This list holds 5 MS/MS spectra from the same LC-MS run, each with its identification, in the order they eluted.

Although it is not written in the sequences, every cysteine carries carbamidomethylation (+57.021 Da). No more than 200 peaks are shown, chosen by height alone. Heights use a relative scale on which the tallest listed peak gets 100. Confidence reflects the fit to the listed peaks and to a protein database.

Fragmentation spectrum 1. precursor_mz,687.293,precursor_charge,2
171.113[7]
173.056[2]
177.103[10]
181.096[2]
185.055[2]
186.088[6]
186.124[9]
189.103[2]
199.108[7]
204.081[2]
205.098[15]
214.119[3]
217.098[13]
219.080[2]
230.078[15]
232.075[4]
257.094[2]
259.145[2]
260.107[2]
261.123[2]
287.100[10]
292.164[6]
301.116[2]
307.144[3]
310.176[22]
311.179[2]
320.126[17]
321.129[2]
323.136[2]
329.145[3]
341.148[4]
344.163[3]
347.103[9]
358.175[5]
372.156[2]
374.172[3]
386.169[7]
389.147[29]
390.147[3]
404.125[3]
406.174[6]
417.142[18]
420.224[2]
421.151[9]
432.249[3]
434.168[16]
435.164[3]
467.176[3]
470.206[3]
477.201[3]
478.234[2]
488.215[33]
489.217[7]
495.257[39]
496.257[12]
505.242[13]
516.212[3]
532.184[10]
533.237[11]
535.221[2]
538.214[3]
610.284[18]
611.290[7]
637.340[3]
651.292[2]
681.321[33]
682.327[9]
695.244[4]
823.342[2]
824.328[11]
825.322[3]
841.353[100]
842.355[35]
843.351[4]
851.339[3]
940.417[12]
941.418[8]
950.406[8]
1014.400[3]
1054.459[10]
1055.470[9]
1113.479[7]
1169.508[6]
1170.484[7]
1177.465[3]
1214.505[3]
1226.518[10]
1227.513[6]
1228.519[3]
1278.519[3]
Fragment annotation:
173.056: internal GD
177.103: a2
186.088: internal GQ
186.124: internal NV-CO
204.081: internal CA-CO
205.098: b2
214.119: internal NV
230.078: internal DN
232.075: internal CA
260.107: internal VC
287.100: internal GDN
292.164: y2-H2O
301.116: internal DGQ
310.176: y2
311.179: y2 13C
320.126: b3
321.129: b3 13C
329.145: internal DNV
347.103: internal CAD
386.169: internal GDNV
404.125: internal CADG
406.174: a4
417.142: b4-NH3
420.224: y3-H2O
434.168: b4
478.234: y4-NH3
495.257: y4
496.257: y4 13C
505.242: a5
516.212: b5-NH3
533.237: b5
610.284: y5
611.290: y5 13C
681.321: y6
682.327: y6 13C
823.342: y7-H2O
824.328: y7-NH3
841.353: y7
842.355: y7 13C
843.351: y7 13C2
940.417: y8
941.418: y8 13C
1054.459: y9
1055.470: y9 13C
1169.508: y10
1226.518: y11
1227.513: y11 13C
1228.519: y11 13C2
Putative peptide: FGDNVCADGQYK [99%]
Matched intensity: 72%; Cleavages seen: 9 of 11; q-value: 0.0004; Residues whose order the peaks leave open: G9-Q10, Y11-K12

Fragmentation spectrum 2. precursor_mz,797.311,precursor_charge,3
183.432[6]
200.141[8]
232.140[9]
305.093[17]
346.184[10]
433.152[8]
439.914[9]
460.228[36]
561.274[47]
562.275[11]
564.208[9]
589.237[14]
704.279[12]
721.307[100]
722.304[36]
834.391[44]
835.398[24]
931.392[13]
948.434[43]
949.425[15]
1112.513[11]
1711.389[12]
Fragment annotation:
232.140: y2
305.093: b3
346.184: y3
433.152: b4
460.228: y4
561.274: y5
562.275: y5 13C
589.237: b6
721.307: y6
722.304: y6 13C
834.391: y7
835.398: y7 13C
948.434: y8
Putative peptide: SGCQGVDGENDCYNLCTNNGR [99%]
Matched intensity: 80%; Cleavages seen: 10 of 20; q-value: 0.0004; Residues whose order the peaks leave open: S1-C3, G5-V6, D7-Y13, G20-R21

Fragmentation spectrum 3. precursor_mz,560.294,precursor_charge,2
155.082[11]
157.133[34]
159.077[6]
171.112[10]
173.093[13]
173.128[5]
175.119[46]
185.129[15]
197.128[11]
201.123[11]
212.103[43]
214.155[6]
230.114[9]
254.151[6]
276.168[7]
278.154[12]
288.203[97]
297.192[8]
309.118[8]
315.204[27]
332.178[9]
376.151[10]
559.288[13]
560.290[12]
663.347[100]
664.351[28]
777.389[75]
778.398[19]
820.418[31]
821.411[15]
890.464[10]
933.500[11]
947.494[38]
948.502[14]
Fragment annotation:
155.082: b2-H2O
159.077: internal TG
171.112: internal GL
173.093: b2
175.119: y1
212.103: b3-H2O
230.114: b3
288.203: y2
332.178: y5++
376.151: internal PYD
560.290: precursor++
663.347: y5
664.351: y5 13C
777.389: y6
778.398: y6 13C
947.494: y8
948.502: y8 13C
Putative peptide: ATGLNPYDIR [99%]
Matched intensity: 70%; Cleavages seen: 6 of 9; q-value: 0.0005; Residues whose order the peaks leave open: A1-T2, P6-D8

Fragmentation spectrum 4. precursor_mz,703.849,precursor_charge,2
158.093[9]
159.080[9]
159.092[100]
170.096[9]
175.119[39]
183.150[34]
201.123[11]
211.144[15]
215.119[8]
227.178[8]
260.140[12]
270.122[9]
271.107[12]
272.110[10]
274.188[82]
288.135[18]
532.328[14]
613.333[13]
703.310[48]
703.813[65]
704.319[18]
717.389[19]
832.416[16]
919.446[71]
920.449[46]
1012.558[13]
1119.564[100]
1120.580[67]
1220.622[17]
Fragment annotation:
158.093: y1-NH3
159.092: immonium W
175.119: y1
201.123: internal SL
260.140: a2
270.122: b2-H2O
274.188: y2
288.135: b2
717.389: y6
832.416: y7
919.446: y8
920.449: y8 13C
1119.564: y10
1220.622: y11
Putative peptide: WTSLSDQISDVR [99%]
Matched intensity: 61%; Cleavages seen: 7 of 11; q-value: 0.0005; Residues whose order the peaks leave open: S3-L4, Q7-D10

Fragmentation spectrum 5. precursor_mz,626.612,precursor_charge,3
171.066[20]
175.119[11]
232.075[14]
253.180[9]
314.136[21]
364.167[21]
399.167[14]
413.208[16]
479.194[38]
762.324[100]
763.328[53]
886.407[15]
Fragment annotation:
232.075: b2
314.136: internal PTD
364.167: y3
399.167: internal PWD
413.208: internal PTDV
479.194: y4
762.324: y6
763.328: y6 13C
886.407: b8
Putative peptide: ACPTDVLEMVPWDGCK [90%]
Matched intensity: 88%; Cleavages seen: 5 of 15; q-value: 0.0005; Residues whose order the peaks leave open: A1-C2, P3-E8, M9-V10, P11-W12, G14-K16

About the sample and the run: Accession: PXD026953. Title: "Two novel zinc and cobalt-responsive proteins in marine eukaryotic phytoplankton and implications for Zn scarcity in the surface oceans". Recorded for this sample: organism: Thalassiosira pseudonana; strain: CCMP1335; material: whole cells; treatment: cobalt added (no zinc); time: log phase; medium: EDTA-buffered trace metal seawater medium. Enzyme used for proteolysis: trypsin. Acquisition instrument: Q Exactive.